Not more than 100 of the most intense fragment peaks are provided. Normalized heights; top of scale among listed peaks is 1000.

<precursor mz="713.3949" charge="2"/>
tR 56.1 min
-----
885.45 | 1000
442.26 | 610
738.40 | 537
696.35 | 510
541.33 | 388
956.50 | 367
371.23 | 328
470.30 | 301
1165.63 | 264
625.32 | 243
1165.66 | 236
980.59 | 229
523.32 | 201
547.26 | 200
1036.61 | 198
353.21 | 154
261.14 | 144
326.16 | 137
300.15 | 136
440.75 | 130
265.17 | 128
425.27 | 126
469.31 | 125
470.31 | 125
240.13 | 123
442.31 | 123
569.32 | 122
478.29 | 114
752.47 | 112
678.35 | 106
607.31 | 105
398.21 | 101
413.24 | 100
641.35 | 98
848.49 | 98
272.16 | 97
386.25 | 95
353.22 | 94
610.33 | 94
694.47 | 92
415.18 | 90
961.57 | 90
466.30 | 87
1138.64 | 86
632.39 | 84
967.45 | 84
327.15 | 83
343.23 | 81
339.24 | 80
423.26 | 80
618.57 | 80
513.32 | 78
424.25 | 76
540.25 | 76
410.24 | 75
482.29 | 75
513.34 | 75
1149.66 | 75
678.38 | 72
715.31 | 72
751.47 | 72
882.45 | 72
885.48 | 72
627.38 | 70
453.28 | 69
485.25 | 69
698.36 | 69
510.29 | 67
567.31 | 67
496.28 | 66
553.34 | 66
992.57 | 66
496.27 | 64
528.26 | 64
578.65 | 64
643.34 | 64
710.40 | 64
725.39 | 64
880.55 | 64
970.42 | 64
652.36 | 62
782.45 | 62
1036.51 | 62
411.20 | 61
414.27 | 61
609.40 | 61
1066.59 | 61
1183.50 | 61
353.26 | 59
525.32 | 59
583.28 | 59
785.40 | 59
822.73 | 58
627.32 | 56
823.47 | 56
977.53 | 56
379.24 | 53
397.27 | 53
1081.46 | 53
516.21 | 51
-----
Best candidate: VGTLVAPLDLGEIE [high, 90%]
Mods: none
Formula: C64H108N14O22
Theoretical neutral mass: 1424.7763 Da
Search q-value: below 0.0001
Protein match: GntR family transcriptional regulator (CCNA_00928, A0A0H3C4Y8)
Organism: Caulobacter vibrioides
Observed mass: 1424.775 Da
Residues the ladder does not order: V1-L4, P7-L8, D9-G11, I13-E14
Explained peaks: [(885.45, "y8"), (541.33, "b6"), (956.50, "y9"), (371.23, "b4"), (470.30, "b5"), (625.32, "int. PLDLGE"), (1165.66, "b12"), (523.32, "b6-H2O"), (1036.61, "b11"), (261.14, "y2"), (300.15, "int. LGE"), (240.13, "b3-H2O"), (848.49, "b9-H2O"), (353.22, "b4-H2O"), (415.18, "int. DLGE"), (961.57, "b10-H2O"), (513.34, "a6"), (751.47, "b8")]

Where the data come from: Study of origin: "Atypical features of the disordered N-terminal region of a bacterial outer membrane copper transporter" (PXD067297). The analysed material came from Caulobacter vibrioides NA1000. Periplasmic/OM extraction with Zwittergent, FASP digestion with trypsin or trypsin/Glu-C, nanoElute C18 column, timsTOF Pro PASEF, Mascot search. Experimental condition: strain: NA1000; medium: PYE. Digestion of the proteins employed trypsin. Measured on timsTOF Pro.